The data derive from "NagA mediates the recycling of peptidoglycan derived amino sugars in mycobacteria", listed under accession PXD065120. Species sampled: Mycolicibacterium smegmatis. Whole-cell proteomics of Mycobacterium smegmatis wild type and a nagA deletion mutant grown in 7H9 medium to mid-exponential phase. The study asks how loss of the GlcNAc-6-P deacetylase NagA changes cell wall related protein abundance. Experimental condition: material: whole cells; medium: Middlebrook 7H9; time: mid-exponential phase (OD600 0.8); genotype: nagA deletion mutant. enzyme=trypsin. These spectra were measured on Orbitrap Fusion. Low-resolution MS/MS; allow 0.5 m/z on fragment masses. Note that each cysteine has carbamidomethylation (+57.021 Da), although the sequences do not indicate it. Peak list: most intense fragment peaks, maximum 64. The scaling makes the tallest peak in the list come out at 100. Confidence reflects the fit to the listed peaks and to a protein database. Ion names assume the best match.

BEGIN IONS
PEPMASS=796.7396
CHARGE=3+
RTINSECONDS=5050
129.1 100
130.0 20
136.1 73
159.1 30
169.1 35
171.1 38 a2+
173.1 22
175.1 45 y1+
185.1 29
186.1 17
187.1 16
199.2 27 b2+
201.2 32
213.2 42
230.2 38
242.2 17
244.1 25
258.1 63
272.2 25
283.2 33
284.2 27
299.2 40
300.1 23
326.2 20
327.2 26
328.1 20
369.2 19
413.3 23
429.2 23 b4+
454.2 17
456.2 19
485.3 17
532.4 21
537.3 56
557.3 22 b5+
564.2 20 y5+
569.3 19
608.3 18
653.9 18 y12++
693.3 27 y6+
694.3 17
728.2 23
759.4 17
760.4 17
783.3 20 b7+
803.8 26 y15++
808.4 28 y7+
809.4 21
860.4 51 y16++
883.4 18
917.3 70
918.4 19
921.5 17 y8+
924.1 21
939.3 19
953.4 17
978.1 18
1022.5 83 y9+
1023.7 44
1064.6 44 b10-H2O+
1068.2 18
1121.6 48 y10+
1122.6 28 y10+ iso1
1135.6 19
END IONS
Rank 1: TPDDQILALDGKVTLDENAGFR (0.99)
Mods: none | Molecular formula: C103H166N28O37 | Monoisotopic mass: 2387.1969 Da | From protein: Succinate--CoA ligase [ADP-forming] subunit beta (sucC, A0R3M4) | Species: Mycolicibacterium smegmatis | Stretches of unproven order: T1-P2, A8-D10, G11-K12, N18-F21